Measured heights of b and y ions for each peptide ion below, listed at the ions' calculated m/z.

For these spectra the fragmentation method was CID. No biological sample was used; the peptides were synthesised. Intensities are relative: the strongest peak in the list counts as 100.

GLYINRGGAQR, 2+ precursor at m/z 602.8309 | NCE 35
{171.113, 0.6} "b2";
{175.119, 12.3} "y1";
{303.178, 5.8} "y2";
{322.683, 5.4} "y6^2";
{334.176, 44.7} "b3";
{374.215, 6.7} "y3";
{379.704, 6.6} "y7^2";
{416.227, 1.5} "b8^2";
{431.236, 15.0} "y4";
{436.246, 11.5} "y8^2";
{447.260, 4.9} "b4";
{451.746, 0.8} "b9^2";
{488.258, 100.0} "y5";
{515.775, 4.3} "b10^2";
{517.778, 29.2} "y9^2";
{574.320, 7.3} "y10^2";
{644.359, 3.9} "y6";
{717.404, 39.6} "b6";
{758.402, 6.1} "y7";
{774.426, 9.0} "b7";
{831.447, 12.1} "b8";
{871.486, 3.1} "y8";
{902.484, 27.1} "b9";
{1030.543, 94.3} "b10";
{1034.549, 1.1} "y9"

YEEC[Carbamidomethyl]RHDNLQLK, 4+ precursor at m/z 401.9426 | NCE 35
{147.113, 14.6} "y1";
{194.631, 1.0} "y3^2";
{251.173, 2.8} "y4^2";
{260.197, 10.1} "y2";
{292.454, 1.4} "b6^3";
{293.113, 12.9} "b2";
{308.195, 2.3} "y5^2";
{330.796, 34.6} "b7^3";
{341.861, 5.2} "y8^3";
{365.708, 2.9} "y6^2";
{368.810, 20.8} "b8^3";
{388.255, 12.7} "y3";
{395.205, 44.0} "y9^3";
{406.505, 1.8} "b9^3";
{422.156, 3.1} "b3";
{434.238, 2.4} "y7^2";
{438.177, 51.1} "b6^2";
{438.219, 51.1} "y10^3";
{449.191, 6.9} "b10^3";
{481.233, 100.0} "y11^3";
{495.690, 14.1} "b7^2";
{501.340, 9.9} "y4";
{512.288, 1.2} "y8^2";
{552.712, 33.4} "b8^2";
{592.304, 4.6} "y9^2";
{609.254, 13.0} "b9^2";
{615.382, 12.2} "y5";
{673.283, 10.8} "b10^2";
{721.346, 0.2} "y11^2";
{729.825, 0.1} "b11^2";
{730.409, 1.7} "y6";
{738.288, 0.4} "b5";
{875.346, 0.1} "b6"

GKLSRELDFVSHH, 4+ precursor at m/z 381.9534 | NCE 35
{127.394, 0.1} "y3^3";
{147.071, 0.3} "y2^2";
{150.108, 0.1} "b3^2";
{156.077, 26.7} "y1";
{160.417, 0.1} "y4^3";
{181.452, 0.3} "b5^3";
{186.124, 2.6} "b2";
{190.587, 3.2} "y3^2";
{224.466, 0.1} "b6^3";
{240.122, 5.2} "y4^2";
{262.161, 0.4} "b7^3";
{271.674, 0.5} "b5^2";
{285.477, 0.4} "y7^3";
{293.136, 1.2} "y2";
{299.208, 0.6} "b3";
{300.503, 0.8} "b8^3";
{313.656, 9.3} "y5^2";
{336.195, 0.9} "b6^2";
{371.169, 1.5} "y6^2";
{386.240, 0.1} "b4";
{392.737, 2.7} "b7^2";
{409.535, 2.3} "y10^3";
{411.559, 1.6} "b11^3";
{427.711, 1.6} "y7^2";
{447.230, 24.9} "y11^3";
{450.251, 62.2} "b8^2";
{479.236, 8.9} "y4";
{492.233, 0.6} "y8^2";
{523.785, 100.0} "b9^2";
{542.341, 0.5} "b5";
{570.283, 0.2} "y9^2";
{573.319, 7.2} "b10^2";
{613.799, 0.8} "y10^2";
{616.835, 1.1} "b11^2";
{626.305, 1.0} "y5";
{670.341, 0.1} "y11^2";
{671.383, 0.2} "b6";
{685.365, 0.1} "b12^2";
{734.389, 0.1} "y12^2";
{741.331, 0.2} "y6";
{784.468, 0.6} "b7";
{854.416, 0.1} "y7";
{899.495, 0.5} "b8"

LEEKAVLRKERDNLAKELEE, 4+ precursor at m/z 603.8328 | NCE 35
{243.134, 5.2} "b2";
{277.103, 0.5} "y2";
{324.166, 0.1} "y5^2";
{356.557, 0.2} "b9^3";
{372.177, 1.1} "b3";
{390.187, 0.3} "y3";
{392.234, 0.1} "b7^2";
{406.210, 0.1} "y10^3";
{416.227, 0.1} "y7^2";
{449.225, 0.2} "y11^3";
{451.605, 0.4} "b11^3";
{470.285, 1.4} "b8^2";
{473.248, 0.4} "y8^2";
{489.947, 3.0} "b12^3";
{491.923, 0.3} "y12^3";
{500.271, 1.3} "b4";
{519.230, 1.7} "y4";
{527.962, 3.8} "b13^3";
{530.761, 1.1} "y9^2";
{565.656, 1.4} "b14^3";
{571.309, 11.2} "b5";
{581.651, 1.0} "y14^3";
{589.336, 3.3} "b15^3";
{608.812, 0.2} "y10^2";
{614.674, 1.3} "y15^3";
{632.034, 3.3} "b16^3";
{638.353, 13.3} "y16^3";
{647.325, 0.8} "y5";
{670.377, 3.9} "b6";
{673.333, 1.0} "y11^2";
{675.048, 11.8} "b17^3";
{676.904, 0.9} "b11^2";
{681.052, 9.7} "y17^3";
{712.743, 27.9} "b18^3";
{718.362, 24.0} "y6";
{724.066, 100.0} "y18^3";
{734.418, 1.6} "b12^2";
{737.381, 1.5} "y12^2";
{755.757, 14.1} "b19^3";
{767.080, 9.8} "y19^3";
{783.461, 2.9} "b7";
{831.446, 7.1} "y7";
{847.981, 0.8} "b14^2";
{883.500, 4.0} "b15^2";
{921.508, 0.5} "y15^2";
{939.562, 0.6} "b8";
{945.489, 0.9} "y8";
{947.547, 6.0} "b16^2";
{957.026, 0.8} "y16^2";
{1012.068, 3.1} "b17^2";
{1021.074, 0.2} "y17^2";
{1060.516, 0.2} "y9";
{1067.657, 0.6} "b9";
{1068.610, 0.2} "b18^2";
{1085.595, 0.1} "y18^2"

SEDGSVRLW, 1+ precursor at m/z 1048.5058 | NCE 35
{318.181, 0.3} "y2";
{332.109, 0.1} "b3";
{389.130, 0.1} "b4";
{474.282, 1.2} "y3";
{476.162, 0.3} "b5";
{573.351, 1.4} "y4";
{575.231, 0.3} "b6";
{660.383, 1.2} "y5";
{717.404, 100.0} "y6";
{731.332, 15.6} "b7";
{832.431, 22.8} "y7";
{844.416, 7.0} "b8";
{961.474, 0.4} "y8"

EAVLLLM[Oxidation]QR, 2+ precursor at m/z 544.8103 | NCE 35
{175.119, 4.4} "y1";
{201.087, 7.2} "b2";
{282.152, 8.1} "y4^2";
{300.155, 15.2} "b3";
{303.178, 13.9} "y2";
{338.694, 1.1} "y5^2";
{395.236, 45.0} "y6^2";
{413.239, 11.8} "b4";
{444.770, 18.2} "y7^2";
{450.213, 52.1} "y3";
{480.289, 4.7} "y8^2";
{526.324, 37.6} "b5";
{563.297, 100.0} "y4";
{639.408, 15.6} "b6";
{676.381, 56.7} "y5";
{786.443, 7.2} "b7";
{789.465, 34.4} "y6";
{888.534, 4.9} "y7";
{914.502, 2.9} "b8";
{959.571, 0.1} "y8"

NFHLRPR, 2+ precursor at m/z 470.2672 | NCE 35
{175.119, 19.5} "y1";
{262.119, 5.8} "b2";
{271.182, 2.6} "y4^2";
{272.172, 46.7} "y2";
{334.685, 3.4} "b5^2";
{339.712, 100.0} "y5^2";
{383.211, 11.3} "b6^2";
{399.178, 28.4} "b3";
{413.246, 43.3} "y6^2";
{428.273, 18.8} "y3";
{512.262, 10.5} "b4";
{541.357, 35.4} "y4";
{668.363, 30.1} "b5";
{678.416, 19.5} "y5";
{765.415, 12.8} "b6";
{825.484, 0.3} "y6"

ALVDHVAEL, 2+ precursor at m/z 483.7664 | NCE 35
{185.128, 100.0} "b2";
{261.145, 17.1} "y2";
{284.197, 13.1} "b3";
{332.182, 5.3} "y3";
{342.172, 0.5} "y6^2";
{391.706, 6.7} "y7^2";
{399.224, 4.1} "b4";
{418.219, 65.3} "b8^2";
{431.250, 6.4} "y4";
{448.248, 10.9} "y8^2";
{536.283, 3.7} "b5";
{568.309, 2.4} "y5";
{635.351, 13.0} "b6";
{683.336, 19.4} "y6";
{706.388, 83.7} "b7";
{782.404, 56.9} "y7";
{835.431, 97.7} "b8"

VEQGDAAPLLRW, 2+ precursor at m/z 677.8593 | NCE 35
{205.097, 1.5} "y1";
{229.118, 4.7} "b2";
{357.177, 6.3} "b3";
{361.198, 15.8} "y2";
{378.232, 0.2} "y6^2";
{414.198, 6.1} "b4";
{471.264, 0.8} "y8^2";
{474.282, 9.4} "y3";
{529.225, 10.2} "b5";
{563.804, 41.2} "y10^2";
{575.814, 15.7} "b11^2";
{587.366, 2.4} "y4";
{600.262, 12.5} "b6";
{628.325, 3.8} "y11^2";
{671.299, 1.2} "b7";
{684.419, 100.0} "y5";
{755.456, 38.2} "y6";
{768.352, 0.8} "b8";
{826.493, 18.2} "y7";
{881.436, 3.3} "b9";
{941.520, 7.7} "y8";
{994.520, 9.4} "b10";
{998.542, 21.1} "y9";
{1126.600, 7.9} "y10";
{1150.621, 5.1} "b11";
{1255.643, 0.2} "y11"

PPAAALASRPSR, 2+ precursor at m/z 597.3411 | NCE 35
{175.119, 2.4} "y1";
{195.113, 3.5} "b2";
{262.151, 1.3} "y2";
{266.150, 10.3} "b3";
{337.187, 12.3} "b4";
{337.191, 12.3} "y6^2";
{359.204, 26.1} "y3";
{408.224, 13.7} "b5";
{418.243, 4.3} "b9^2";
{429.251, 2.5} "y8^2";
{464.770, 3.4} "y9^2";
{466.769, 2.3} "b10^2";
{500.288, 14.1} "y10^2";
{510.285, 9.1} "b11^2";
{515.305, 3.9} "y4";
{521.308, 11.1} "b6";
{548.815, 100.0} "y11^2";
{592.345, 1.2} "b7";
{602.337, 1.3} "y5";
{673.374, 11.8} "y6";
{679.377, 3.7} "b8";
{786.458, 8.8} "y7";
{835.478, 25.3} "b9";
{857.495, 7.5} "y8";
{928.532, 4.0} "y9";
{932.531, 1.1} "b10";
{999.569, 5.3} "y10";
{1019.563, 11.0} "b11";
{1096.622, 3.4} "y11"